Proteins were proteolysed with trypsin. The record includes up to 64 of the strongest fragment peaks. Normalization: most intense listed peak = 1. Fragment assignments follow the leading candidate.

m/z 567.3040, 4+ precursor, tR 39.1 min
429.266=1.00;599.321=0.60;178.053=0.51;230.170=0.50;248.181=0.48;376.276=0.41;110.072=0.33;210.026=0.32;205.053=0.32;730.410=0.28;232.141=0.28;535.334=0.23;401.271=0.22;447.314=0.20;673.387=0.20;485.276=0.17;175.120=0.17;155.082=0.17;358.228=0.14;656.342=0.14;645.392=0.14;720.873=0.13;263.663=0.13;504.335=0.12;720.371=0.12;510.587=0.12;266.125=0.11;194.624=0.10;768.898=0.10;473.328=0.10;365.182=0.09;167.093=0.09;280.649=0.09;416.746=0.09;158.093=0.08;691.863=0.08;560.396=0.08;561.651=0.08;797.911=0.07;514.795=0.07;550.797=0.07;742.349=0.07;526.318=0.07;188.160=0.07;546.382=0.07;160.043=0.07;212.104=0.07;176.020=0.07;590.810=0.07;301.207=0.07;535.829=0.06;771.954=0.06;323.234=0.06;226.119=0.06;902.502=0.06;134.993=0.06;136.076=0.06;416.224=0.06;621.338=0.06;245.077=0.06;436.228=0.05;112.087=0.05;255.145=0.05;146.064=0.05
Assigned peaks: {"b3": 429.266, "y8++": 599.321, "whole tag": 230.170, "y1": 376.276, "imm. H": 110.072, "b6": 730.410, "a3": 401.271, "b5": 673.387, "y6++": 485.276, "internal GP": 155.082, "b2": 358.228, "y9++": 656.342, "a5": 645.392, "y11++ isotope": 720.873, "y2": 504.335, "y11++": 720.371, "y12++": 768.898, "y5++": 416.746, "y10++": 691.863, "y7++": 550.797, "b4": 526.318, "internal NP": 212.104, "y8-NH3++": 590.810, "b1": 301.207, "internal GAP": 226.119, "imm. R-NH3": 112.087}
Peptide call: (tmt)-AGAPFGPGANPMHGRDQK(tmt)
Est. probability: 99%
Mods: a TMT 6/10/11-plex tag on the N-terminus and a TMT 6/10/11-plex tag on K18; Theoretical neutral mass: 2265.1842 Da; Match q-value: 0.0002; Order not shown by the fragments: G14-D16